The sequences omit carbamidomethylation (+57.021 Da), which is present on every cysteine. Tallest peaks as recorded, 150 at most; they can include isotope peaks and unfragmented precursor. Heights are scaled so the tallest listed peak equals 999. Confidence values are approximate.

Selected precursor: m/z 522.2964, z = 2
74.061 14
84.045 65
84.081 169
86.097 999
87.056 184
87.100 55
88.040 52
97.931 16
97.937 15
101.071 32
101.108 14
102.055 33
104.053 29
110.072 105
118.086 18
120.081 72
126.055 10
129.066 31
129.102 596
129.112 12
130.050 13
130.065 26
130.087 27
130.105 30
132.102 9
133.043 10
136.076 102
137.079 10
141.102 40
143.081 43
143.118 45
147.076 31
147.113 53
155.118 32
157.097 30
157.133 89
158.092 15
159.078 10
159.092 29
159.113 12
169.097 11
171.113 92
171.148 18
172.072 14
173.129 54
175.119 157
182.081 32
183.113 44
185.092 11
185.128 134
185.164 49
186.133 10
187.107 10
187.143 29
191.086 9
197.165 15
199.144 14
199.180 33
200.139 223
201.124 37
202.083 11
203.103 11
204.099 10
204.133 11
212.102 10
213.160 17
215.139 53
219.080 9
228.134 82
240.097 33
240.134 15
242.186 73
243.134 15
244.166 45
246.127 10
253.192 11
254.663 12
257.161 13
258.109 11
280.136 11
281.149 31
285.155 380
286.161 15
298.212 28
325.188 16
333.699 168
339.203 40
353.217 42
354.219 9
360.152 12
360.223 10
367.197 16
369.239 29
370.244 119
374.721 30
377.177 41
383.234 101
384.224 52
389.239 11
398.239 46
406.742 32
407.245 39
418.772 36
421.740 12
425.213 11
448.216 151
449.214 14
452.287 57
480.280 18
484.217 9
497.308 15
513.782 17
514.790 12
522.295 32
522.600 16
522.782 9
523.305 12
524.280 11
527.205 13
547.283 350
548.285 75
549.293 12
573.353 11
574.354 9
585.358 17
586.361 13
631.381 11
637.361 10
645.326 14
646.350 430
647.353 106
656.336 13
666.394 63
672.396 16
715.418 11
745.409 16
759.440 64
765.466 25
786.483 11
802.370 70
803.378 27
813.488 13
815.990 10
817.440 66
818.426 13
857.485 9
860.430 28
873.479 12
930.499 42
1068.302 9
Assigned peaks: 175.119 y1, 377.177 y3, 448.216 y4, 547.283 y5, 646.350 y6, 759.440 y7, 873.479 y8, 930.499 y9, 171.113 b2, 285.155 b3, 398.239 b4, 497.308 b5, 158.092 y1-NH3, 360.152 y3-NH3, 480.280 b5-NH3, 143.118 a2, 257.161 a3, 370.244 a4, 513.782 precursor-NH3^2, 522.295 precursor^2, 159.078 int(AS), 171.148 int(VV-CO), 172.072 int(GN), 185.164 int(IV-CO), 199.144 int(VV), 200.139 int(NI-CO), 213.160 int(IV), 228.134 int(NI), 384.224 int(GNIV), 86.097 imm L/I, 87.056 imm N, 88.040 imm D, 129.112 imm R, 87.100 imm L/I M+1, 286.161 b3 M+1, 548.285 y5 M+1, 549.293 y5 M+2, 647.353 y6 M+1
Proposed sequence: LGNIVVASDR
Certainty: 0.99
Monoisotopic mass: 1042.5771 Da
Matched intensity: 51%
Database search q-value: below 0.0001
From protein: C-1-tetrahydrofolate synthase, cytoplasmic (NEMVEDRAFT_v1g158170, A7RG51)
Position in protein: 587-596
Taxon: Nematostella vectensis
Observed mass: 1042.578 Da
Stretches of unproven order: S8-D9

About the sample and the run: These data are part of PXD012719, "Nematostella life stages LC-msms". The specimen is from Nematostella vectensis. Protein digestion was performed with trypsin. Setup: Q Exactive, HCD.